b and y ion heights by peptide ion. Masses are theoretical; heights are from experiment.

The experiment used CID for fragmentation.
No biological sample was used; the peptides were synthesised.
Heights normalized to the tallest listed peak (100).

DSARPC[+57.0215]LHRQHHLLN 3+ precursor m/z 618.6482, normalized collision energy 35
203.066	1	b2
215.606	1	b4^2
246.145	4	y2
264.132	1	b5^2
274.103	1	b3
317.177	1	y5^2
344.148	1	b6^2
359.229	2	y3
381.206	1	y6^2
430.204	3	b4
459.257	2	y7^2
469.219	3	b8^2
496.288	9	y4
527.786	61	y8^2
547.270	7	b9^2
584.328	1	y9^2
611.299	2	b10^2
633.347	2	y5
664.344	1	y10^2
679.828	61	b11^2
687.288	1	b6
712.870	6	y11^2
748.358	100	b12^2
761.405	1	y6
790.921	5	y12^2
800.372	3	b7
804.900	61	b13^2
826.439	3	y13^2
861.442	10	b14^2
917.506	1	y7
937.431	2	b8
1054.565	1	y8
1093.532	1	b9
1167.649	1	y9
1221.591	1	b10
1358.649	1	b11

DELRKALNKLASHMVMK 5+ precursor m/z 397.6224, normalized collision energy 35
147.113	11	y1
189.114	3	y3^2
238.470	1	b6^3
245.077	12	b2
254.635	11	y4^2
257.635	2	b4^2
268.468	6	y7^3
276.164	1	b7^3
278.153	11	y2
306.163	52	y8^3
314.179	2	b8^3
321.682	4	b5^2
323.164	17	y5^2
348.861	8	y9^3
356.877	7	b9^3
357.201	7	b6^2
358.161	7	b3
366.680	26	y6^2
377.222	31	y3
402.199	33	y7^2
413.743	3	b7^2
418.251	2	b11^3
424.570	11	y11^3
447.261	3	b12^3
448.249	9	y12^3
458.741	25	y8^2
470.764	21	b8^2
492.948	100	b13^3
508.262	20	y4
514.262	4	b4
534.812	47	b9^2
536.628	35	b14^3
569.651	9	b15^3
591.354	1	b10^2
613.331	1	b16^3
623.690	2	y16^3
636.352	1	y11^2
642.357	2	b5
645.321	3	y5
670.388	1	b12^2
671.870	1	y12^2
713.394	1	b6
732.353	3	y6
803.390	1	y7
804.438	2	b14^2
826.478	1	b7
916.474	1	y8
919.492	1	b16^2
940.521	1	b8
1044.569	1	y9

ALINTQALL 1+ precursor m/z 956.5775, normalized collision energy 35
298.213	1	b3
316.223	1	y3
412.255	2	b4
444.282	2	y4
513.303	3	b5
545.329	3	y5
641.362	19	b6
659.372	4	y6
712.399	67	b7
772.456	5	y7
825.483	100	b8
885.540	1	y8

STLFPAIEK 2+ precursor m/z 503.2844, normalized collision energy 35
147.113	1	y1
189.087	26	b2
276.155	3	y2
279.168	1	y5^2
302.171	15	b3
352.703	1	y6^2
389.239	1	y3
409.245	35	y7^2
449.239	33	b4
459.768	5	y8^2
460.277	5	y4
546.292	1	b5
557.329	98	y5
617.329	1	b6
704.398	100	y6
730.413	4	b7
817.482	97	y7
859.456	3	b8
918.529	1	y8